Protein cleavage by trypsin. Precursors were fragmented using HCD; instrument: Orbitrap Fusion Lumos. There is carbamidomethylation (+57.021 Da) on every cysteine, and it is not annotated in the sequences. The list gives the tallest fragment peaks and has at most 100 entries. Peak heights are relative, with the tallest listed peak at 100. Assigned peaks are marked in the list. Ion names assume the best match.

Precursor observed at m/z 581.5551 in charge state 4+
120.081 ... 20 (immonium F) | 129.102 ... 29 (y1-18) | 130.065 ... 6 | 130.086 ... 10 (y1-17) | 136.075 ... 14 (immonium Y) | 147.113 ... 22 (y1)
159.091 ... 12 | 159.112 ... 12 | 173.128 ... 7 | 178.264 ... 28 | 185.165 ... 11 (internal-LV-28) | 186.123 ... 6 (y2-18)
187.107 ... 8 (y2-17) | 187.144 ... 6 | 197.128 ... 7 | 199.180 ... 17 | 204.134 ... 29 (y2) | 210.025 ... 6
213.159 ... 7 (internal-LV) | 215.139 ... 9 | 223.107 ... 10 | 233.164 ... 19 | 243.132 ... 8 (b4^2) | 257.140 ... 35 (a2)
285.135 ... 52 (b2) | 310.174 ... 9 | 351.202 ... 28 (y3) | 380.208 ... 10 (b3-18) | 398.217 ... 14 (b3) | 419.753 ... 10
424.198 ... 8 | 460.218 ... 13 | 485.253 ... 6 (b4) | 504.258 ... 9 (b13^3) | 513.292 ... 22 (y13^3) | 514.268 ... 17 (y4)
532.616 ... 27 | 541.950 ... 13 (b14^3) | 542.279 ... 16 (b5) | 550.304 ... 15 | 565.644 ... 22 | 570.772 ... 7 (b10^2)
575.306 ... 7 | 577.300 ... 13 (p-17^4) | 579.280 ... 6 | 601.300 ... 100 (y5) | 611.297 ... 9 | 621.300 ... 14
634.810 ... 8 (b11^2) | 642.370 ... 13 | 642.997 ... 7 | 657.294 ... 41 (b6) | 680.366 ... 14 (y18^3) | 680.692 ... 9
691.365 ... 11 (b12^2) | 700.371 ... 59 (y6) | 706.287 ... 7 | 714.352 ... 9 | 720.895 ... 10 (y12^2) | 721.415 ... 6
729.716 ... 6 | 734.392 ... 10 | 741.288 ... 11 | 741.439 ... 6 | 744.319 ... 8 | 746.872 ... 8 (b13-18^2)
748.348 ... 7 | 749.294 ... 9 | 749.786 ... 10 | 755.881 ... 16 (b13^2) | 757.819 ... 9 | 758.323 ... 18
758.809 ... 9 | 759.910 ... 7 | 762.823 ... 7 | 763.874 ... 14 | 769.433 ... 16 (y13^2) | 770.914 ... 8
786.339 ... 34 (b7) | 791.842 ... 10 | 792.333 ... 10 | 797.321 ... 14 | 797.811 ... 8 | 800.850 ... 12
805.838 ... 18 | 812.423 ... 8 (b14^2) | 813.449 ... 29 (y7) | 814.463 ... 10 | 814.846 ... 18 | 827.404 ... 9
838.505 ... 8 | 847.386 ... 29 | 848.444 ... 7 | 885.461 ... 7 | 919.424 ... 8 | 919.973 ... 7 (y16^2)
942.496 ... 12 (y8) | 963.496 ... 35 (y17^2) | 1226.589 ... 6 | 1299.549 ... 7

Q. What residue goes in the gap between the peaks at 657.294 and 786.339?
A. That is a gap of 129.045, so it matches glutamate (E) (residue mass 129.043).

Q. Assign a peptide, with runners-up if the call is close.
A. HFISGDEPKEKLELVSYFGK
How sure: 0.99

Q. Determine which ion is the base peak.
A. Identity of m/z 601.300: y5 - the last 5 residues (SYFGK), charge 1+.